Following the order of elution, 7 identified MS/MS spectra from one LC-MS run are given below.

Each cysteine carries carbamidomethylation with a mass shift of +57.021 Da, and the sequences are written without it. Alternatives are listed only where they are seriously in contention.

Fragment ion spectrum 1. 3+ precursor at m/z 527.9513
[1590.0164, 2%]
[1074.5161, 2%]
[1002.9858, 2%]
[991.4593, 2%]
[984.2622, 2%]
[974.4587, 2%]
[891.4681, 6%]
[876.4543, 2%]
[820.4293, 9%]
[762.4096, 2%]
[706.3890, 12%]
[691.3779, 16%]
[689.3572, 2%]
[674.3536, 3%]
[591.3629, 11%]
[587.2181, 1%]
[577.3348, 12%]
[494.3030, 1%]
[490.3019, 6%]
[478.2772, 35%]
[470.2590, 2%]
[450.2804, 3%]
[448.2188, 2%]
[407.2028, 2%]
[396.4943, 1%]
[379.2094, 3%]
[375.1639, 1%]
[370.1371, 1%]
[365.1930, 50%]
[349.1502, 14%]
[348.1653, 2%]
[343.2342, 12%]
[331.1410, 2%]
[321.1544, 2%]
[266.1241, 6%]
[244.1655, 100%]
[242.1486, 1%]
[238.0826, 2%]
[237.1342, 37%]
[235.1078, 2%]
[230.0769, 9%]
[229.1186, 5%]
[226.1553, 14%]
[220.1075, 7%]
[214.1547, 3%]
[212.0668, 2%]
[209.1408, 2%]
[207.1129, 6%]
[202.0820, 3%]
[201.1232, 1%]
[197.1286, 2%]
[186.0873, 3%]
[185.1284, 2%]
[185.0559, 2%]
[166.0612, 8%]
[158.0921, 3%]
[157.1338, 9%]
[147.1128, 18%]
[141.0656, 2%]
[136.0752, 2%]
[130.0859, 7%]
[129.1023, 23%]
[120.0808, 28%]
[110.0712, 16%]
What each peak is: 147.1128: y1 +K | 244.1655: y2 +P | 343.2342: y3 +V | 490.3019: y4 +F | 577.3348: y5 +S | 691.3779: y6 +N | 762.4096: y7 +A | 876.4543: y8 +N | 237.1342: b2 +VH | 365.1930: b3 +Q | 478.2772: b4 +I | 591.3629: b5 +L | 706.3890: b6 +D | 820.4293: b7 +N | 891.4681: b8 +A | 129.1023: y1-H2O | 130.0859: y1-NH3 | 226.1553: y2-H2O | 674.3536: y6-NH3 | 974.4587: y9-NH3 | 348.1653: b3-NH3 | 689.3572: b6-NH3 | 209.1408: a2 | 450.2804: a4 | 158.0921: internal NA-CO | 186.0873: internal NA | 197.1286: internal VP | 201.1232: internal LD-CO | 202.0820: internal NS | 207.1129: internal SF-CO | 214.1547: internal QI-CO | 229.1186: internal LD | 230.0769: internal DN | 235.1078: internal SF | 242.1486: internal QI | 266.1241: internal HQ | 331.1410: internal NSF-H2O | 349.1502: internal NSF | 379.2094: internal HQI | 448.2188: internal NSFV | 470.2590: internal QILD | 110.0712: H immonium | 120.0808: F immonium
Peptide candidates:
* VHQILDNANSFVPK - 99%
Modified residues: none
Calculated monoisotopic mass: 1580.8311 Da

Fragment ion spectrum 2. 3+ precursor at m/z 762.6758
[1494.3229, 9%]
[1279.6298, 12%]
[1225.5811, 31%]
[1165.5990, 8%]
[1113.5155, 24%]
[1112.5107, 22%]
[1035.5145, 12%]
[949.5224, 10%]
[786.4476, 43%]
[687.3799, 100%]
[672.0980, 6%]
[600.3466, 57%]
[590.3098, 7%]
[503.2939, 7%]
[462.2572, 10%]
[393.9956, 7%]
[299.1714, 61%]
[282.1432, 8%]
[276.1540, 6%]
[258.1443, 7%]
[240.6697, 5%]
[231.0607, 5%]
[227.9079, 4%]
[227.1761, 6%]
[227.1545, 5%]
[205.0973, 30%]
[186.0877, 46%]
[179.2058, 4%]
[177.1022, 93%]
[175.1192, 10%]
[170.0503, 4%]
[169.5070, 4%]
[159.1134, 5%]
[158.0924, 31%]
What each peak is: 175.1192: y1 +R | 503.2939: y4 +SQI | 600.3466: y5 +P | 687.3799: y6 +S | 786.4476: y7 +V | 1279.6298: y11 | 205.0973: b2 +GF | 158.0924: y1-NH3 | 177.1022: a2
Peptide candidates:
* GFDGSFSDGHNDTYVSPSQIR - 90%
Modified residues: none
Calculated monoisotopic mass: 2284.9985 Da

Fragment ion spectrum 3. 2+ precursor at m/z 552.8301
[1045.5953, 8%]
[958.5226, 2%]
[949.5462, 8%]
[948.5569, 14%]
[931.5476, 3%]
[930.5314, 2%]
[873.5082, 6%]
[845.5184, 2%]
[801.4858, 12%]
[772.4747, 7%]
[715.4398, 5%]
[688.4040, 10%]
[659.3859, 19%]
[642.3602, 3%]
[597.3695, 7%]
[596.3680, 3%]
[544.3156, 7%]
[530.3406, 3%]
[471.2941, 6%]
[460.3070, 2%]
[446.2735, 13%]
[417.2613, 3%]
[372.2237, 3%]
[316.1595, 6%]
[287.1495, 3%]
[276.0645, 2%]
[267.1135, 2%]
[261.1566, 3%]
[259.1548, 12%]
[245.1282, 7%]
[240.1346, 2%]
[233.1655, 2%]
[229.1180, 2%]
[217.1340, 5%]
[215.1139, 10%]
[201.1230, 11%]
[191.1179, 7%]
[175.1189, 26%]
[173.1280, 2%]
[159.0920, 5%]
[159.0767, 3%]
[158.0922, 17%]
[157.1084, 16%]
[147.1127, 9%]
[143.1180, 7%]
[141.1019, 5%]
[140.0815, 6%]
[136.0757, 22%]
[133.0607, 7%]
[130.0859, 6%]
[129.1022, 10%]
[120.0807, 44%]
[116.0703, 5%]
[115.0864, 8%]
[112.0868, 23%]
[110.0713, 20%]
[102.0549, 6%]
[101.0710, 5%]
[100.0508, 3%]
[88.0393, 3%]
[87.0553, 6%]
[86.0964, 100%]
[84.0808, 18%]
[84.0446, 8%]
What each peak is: 175.1189: y1 +R | 446.2735: y4 +ITG | 688.4040: y6 +LE | 801.4858: y7 +I | 948.5569: y8 +F | 417.2613: b3 +RFI | 530.3406: b4 +L | 659.3859: b5 +E | 772.4747: b6 +I | 873.5082: b7 +T | 930.5314: b8 +G | 157.1084: y1-H2O | 158.0922: y1-NH3 | 215.1139: y2-NH3 | 316.1595: y3-NH3 | 287.1495: b2-NH3 | 642.3602: b5-NH3 | 544.3156: prec-NH3(2+) | 159.0767: internal TG | 84.0446: E-H2O immonium | 86.0964: L/I immonium | 102.0549: E immonium | 112.0868: R-NH3 immonium | 120.0807: F immonium
Peptide candidates:
* RFILEITGR - 99%
Modified residues: none
Calculated monoisotopic mass: 1103.6451 Da

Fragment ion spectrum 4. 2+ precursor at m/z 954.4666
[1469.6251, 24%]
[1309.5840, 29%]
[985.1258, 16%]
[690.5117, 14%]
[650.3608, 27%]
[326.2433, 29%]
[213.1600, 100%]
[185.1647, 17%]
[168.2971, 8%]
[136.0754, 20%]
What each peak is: 650.3608: y6 | 1309.5840: y14 | 1469.6251: y15 +C | 213.1600: b2 +VI | 326.2433: b3 +I | 185.1647: a2 | 136.0754: Y immonium
Peptide candidates:
* VIILCGSGDNGGDGYALAR - 90%
Modified residues: only the fixed ones
Calculated monoisotopic mass: 1906.9207 Da

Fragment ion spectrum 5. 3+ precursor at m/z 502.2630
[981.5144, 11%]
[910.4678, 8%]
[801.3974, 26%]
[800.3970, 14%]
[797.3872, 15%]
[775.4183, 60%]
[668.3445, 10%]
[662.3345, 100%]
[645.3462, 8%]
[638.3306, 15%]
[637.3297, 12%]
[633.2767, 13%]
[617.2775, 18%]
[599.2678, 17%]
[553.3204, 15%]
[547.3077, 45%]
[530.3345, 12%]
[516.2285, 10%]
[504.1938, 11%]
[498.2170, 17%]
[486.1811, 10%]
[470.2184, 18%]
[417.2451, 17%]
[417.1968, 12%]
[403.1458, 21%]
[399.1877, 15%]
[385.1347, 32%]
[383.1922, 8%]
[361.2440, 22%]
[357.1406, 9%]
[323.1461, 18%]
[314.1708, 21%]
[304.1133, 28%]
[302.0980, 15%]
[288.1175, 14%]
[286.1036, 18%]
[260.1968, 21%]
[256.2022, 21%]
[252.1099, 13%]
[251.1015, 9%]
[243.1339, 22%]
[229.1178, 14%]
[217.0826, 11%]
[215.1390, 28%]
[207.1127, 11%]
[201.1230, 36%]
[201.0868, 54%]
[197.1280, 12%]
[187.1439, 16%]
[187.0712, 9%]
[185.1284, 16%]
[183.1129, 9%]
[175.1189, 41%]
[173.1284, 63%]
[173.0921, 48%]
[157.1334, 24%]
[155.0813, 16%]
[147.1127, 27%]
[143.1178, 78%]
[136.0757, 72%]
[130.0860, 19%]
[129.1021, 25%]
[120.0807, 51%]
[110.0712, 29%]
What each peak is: 147.1127: y1 +K | 260.1968: y2 +I | 547.3077: y5 +SEA | 662.3345: y6 +D | 775.4183: y7 +L | 201.0868: b2 +AE | 314.1708: b3 +I | 516.2285: b5 +SD | 617.2775: b6 +T | 129.1021: y1-H2O | 130.0860: y1-NH3 | 383.1922: b4-H2O | 498.2170: b5-H2O | 599.2678: b6-H2O | 173.0921: a2 | 286.1036: internal SDT-H2O | 288.1175: internal SEA | 304.1133: internal SDT | 403.1458: internal DSEA | 417.1968: internal ISDT
Peptide candidates:
* AEISDTLLDSEAIK - 99%
Modified residues: none
Calculated monoisotopic mass: 1503.7668 Da

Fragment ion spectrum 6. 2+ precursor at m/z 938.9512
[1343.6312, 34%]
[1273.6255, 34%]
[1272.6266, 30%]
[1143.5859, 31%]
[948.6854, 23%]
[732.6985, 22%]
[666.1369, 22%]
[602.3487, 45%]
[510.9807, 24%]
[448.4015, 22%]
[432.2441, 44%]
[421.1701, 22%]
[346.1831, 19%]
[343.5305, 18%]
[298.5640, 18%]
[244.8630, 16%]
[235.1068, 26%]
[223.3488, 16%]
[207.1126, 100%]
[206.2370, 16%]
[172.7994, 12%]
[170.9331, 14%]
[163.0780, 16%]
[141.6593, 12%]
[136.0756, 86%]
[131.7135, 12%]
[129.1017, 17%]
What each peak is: 432.2441: y4 | 602.3487: y6 +GL | 1343.6312: y12 | 235.1068: b2 +AY | 421.1701: b4 +EG | 129.1017: y1-H2O | 207.1126: a2 | 136.0756: Y immonium
Peptide candidates:
* AYEGLAESYQYGLGVEK - 90%
Modified residues: none
Calculated monoisotopic mass: 1875.8891 Da

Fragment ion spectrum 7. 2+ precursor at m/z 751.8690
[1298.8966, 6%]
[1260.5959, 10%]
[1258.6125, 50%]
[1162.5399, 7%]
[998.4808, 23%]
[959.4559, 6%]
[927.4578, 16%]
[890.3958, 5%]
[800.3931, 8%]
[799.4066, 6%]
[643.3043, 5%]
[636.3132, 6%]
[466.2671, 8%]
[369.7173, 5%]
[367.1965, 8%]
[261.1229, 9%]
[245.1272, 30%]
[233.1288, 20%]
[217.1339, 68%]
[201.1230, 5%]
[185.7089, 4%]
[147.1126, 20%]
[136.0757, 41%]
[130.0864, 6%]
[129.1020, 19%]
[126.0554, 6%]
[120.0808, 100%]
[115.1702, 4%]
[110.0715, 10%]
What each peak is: 147.1126: y1 +K | 367.1965: y3 +GY | 466.2671: y4 +V | 799.4066: y7 +GFE | 927.4578: y9 +GA | 998.4808: y10 +A | 1258.6125: y12 +PY | 245.1272: b2 +FP | 129.1020: y1-H2O | 130.0864: y1-NH3 | 217.1339: a2 | 233.1288: internal PY-CO | 261.1229: internal PY | 120.0808: F immonium | 136.0757: Y immonium
Peptide candidates:
* FPPYAGAGFEVGYK - 99%
Modified residues: none
Calculated monoisotopic mass: 1501.7242 Da

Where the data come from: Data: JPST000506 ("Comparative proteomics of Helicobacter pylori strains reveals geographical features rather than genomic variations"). Protein digestion was performed with trypsin.